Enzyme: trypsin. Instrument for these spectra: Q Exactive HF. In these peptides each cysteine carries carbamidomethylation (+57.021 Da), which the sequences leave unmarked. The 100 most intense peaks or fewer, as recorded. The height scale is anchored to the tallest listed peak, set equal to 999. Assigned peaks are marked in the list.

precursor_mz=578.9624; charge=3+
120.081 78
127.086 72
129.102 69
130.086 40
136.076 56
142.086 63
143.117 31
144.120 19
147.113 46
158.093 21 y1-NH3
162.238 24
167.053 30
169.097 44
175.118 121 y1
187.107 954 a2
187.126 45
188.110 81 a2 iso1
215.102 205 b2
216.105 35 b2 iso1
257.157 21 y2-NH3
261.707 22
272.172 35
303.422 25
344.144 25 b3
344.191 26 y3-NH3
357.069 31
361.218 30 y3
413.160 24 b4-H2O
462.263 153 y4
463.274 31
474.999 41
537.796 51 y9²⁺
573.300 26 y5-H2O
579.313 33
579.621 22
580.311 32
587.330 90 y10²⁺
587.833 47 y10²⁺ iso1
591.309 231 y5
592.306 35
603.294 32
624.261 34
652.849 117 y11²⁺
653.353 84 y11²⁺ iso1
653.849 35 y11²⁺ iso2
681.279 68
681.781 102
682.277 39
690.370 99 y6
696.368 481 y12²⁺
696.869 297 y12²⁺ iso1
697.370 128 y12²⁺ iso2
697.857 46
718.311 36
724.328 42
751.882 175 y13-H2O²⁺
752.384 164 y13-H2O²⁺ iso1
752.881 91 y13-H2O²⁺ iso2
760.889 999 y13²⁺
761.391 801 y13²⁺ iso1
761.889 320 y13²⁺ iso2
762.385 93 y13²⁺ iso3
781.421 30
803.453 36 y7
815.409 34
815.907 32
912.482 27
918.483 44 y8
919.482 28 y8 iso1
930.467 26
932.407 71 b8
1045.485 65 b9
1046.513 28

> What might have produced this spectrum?
* DVESMVRDLVETSVR	99%

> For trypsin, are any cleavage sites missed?
missed=1; after R7.

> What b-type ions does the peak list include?
b2, b3, b8 and b9.

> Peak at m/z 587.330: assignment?
m/z 587.330 is due to y10²⁺, that is, the last 10 residues (VRDLVETSVR), charge 2+.

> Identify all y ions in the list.
y1, y3, y4, y5, y6, y7, y8, y9, y10, y11, y12 and y13.